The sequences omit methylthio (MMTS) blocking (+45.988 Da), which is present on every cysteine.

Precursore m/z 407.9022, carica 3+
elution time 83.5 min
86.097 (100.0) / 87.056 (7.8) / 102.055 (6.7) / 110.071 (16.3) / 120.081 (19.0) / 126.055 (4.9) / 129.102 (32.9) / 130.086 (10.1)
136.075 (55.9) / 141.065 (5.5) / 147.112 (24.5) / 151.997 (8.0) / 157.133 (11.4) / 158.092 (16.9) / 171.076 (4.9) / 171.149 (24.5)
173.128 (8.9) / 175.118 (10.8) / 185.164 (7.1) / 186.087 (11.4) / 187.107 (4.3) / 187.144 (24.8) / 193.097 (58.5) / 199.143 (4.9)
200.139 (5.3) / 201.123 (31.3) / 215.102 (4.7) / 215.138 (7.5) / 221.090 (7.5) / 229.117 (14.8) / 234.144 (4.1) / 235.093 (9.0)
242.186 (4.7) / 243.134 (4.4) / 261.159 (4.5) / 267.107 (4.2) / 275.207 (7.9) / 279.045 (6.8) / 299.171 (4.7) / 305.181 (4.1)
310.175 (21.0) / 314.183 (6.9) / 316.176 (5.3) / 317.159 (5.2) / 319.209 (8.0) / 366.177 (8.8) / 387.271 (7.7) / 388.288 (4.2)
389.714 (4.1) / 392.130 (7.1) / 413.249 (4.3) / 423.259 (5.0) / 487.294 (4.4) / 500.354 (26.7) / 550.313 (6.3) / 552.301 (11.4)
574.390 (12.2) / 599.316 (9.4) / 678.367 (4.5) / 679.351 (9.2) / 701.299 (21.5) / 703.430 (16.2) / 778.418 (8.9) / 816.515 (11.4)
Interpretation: GYNAIESVIKK - 90%
PTMs: none; Elemental formula: C55H92N14O17; Monoisotopic mass: 1220.6765 Da; Mass error: +6.8 ppm; Bond coverage: 7 of 10; Organism: Saccharomyces cerevisiae; Neutral mass: 1220.685 Da
Peaks accounted for: 147.112 = y1, 275.207 = y2, 388.288 = y3, 574.390 = y5, 703.430 = y6, 816.515 = y7, 221.090 = b2, 129.102 = y1-H2O, 130.086 = y1-NH3, 193.097 = a2, 299.171 = int(NAI), 86.097 = L/I immonium, 87.056 = N immonium, 102.055 = E immonium, 136.075 = Y immonium

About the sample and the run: Organism(s): Saccharomyces cerevisiae. The sample: material: whole cell lysate, affinity pulldown eluate; medium: YPD; time: mid-exponential phase. Peptides were generated by digestion with trypsin. The spectra were recorded on Q Exactive.